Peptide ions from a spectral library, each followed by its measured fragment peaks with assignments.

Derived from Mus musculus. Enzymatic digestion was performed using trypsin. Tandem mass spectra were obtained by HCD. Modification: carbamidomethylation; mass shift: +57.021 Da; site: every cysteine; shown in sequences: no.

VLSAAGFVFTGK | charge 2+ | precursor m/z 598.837
-----
84.0815/7 [Imm-K-NH3],
86.0971/54 [Imm-L/I],
101.0715/5,
102.0919/5,
110.0717/8,
120.0811/34 [Imm-F],
123.1173/10,
129.1025/14 [y1-H2O],
130.0869/5 [y1-NH3],
131.0815/6 [int. SA-CO],
136.0760/11,
147.1132/8 [y1],
159.0767/9 [int. SA],
173.1291/4 [int. LS-CO],
175.1192/20,
177.1027/8,
185.1651/100 [a2],
191.1182/3,
201.1237/6 [int. LS],
202.1075/16,
204.1344/8 [y2],
211.1445/3,
213.1599/44 [b2],
228.1344/3,
230.1147/4 [int. SAA],
244.1667/6,
249.1240/3 [int. FT],
254.1494/5 [int. LSA-H2O],
272.1626/4 [int. LSA],
277.1193/3,
282.1808/10 [b3-H2O],
284.1876/4,
284.6847/3,
285.1862/5,
298.1653/8,
300.1933/8 [b3],
304.1671/4 [int. GFV],
305.1818/14 [y3],
311.1723/8,
325.7237/3,
329.1837/3,
343.1992/4 [int. LSAA],
353.2195/4 [b4-H2O],
385.2231/5,
416.1898/6,
424.2604/4 [b5-H2O],
434.1968/5,
452.2504/24 [y4],
453.2599/4,
485.2930/5,
515.2626/6,
533.2682/5,
537.3176/5,
551.3204/11 [y5],
580.3588/4,
581.3447/14,
698.3942/6 [y6],
755.4094/26 [y7],
826.4453/24 [y8],
844.4029/3,
897.4821/11 [y9],
966.5038/3 [y10-H2O],
984.5146/56 [y10],
1097.6062/3 [y11]
-----
Certainty: confident